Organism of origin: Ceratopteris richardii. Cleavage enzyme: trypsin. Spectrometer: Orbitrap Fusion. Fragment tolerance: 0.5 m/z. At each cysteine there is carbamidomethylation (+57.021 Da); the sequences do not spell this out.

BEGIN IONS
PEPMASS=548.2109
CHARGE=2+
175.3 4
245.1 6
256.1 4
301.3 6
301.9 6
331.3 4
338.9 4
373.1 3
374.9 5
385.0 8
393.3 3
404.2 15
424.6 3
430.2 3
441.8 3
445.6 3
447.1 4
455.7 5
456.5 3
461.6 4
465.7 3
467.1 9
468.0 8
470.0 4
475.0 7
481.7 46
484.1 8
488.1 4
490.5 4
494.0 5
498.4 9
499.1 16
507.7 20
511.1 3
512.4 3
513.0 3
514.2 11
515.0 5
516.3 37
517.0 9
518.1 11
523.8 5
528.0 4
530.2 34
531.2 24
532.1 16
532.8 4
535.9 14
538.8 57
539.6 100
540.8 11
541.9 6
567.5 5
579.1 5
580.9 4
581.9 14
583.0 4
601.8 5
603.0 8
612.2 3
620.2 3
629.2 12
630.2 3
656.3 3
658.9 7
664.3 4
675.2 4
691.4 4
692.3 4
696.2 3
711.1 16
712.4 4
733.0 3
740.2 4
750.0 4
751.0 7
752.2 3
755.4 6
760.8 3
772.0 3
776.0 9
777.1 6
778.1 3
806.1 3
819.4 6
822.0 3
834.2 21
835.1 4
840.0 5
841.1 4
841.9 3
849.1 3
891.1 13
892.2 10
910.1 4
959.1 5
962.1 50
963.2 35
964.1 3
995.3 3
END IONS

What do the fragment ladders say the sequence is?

In neutral form, the 2+ precursor at m/z 548.2109 has a mass of 1094.407 Da.

y series, read from the C-terminus, beginning at water plus a proton (19.018):
y(n) 467.1: +448.1 = a gap, left open
y(n) 581.9: +114.8 = D
y(n) 711.1: +129.2 = E
y(n) 840.0: +128.9 = E
Final y -> MH+: 255.4 = tentatively R + V, order unknown

b series, N-terminal end first, starting from the mass of a proton (1.007):
b(n) 256.1: +255.1 = tentatively R + V, order unknown
b(n) 385.0: +128.9 = E
b(n) 514.2: +129.2 = E
b(n) 629.2: +115.0 = D
b(n) 776.0: +146.8 = perhaps F, or M(+15.99)
b(n) 891.1: +115.1 = D
b(n) 962.1: +71.0 = A
The last b ion falls 115.3 short of MH+ minus water, which corresponds to D

Putting the steps together: {255.1}EED{146.8}DAD. This is not a full sequence.

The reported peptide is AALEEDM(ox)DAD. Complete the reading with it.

255.1: AAL, 255.158 by calculation
146.8: M(ox), 147.035 by calculation
Calculated mass 1094.407 Da; observed 1094.407 Da.

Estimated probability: 99%
Annotated peaks:
- y4, 467.1
- y5, 581.9
- y6, 711.1
- y7, 840.0
- b3, 256.1
- b4, 385.0
- b5, 514.2
- b6, 629.2
- b7, 776.0
- b8, 891.1
- b9, 962.1
- y3-H2O, 301.9
- precursor-H2O(2+), 538.8
- b5+i, 515.0
- y5+i, 583.0
- b6+i, 630.2
- b9+i, 963.2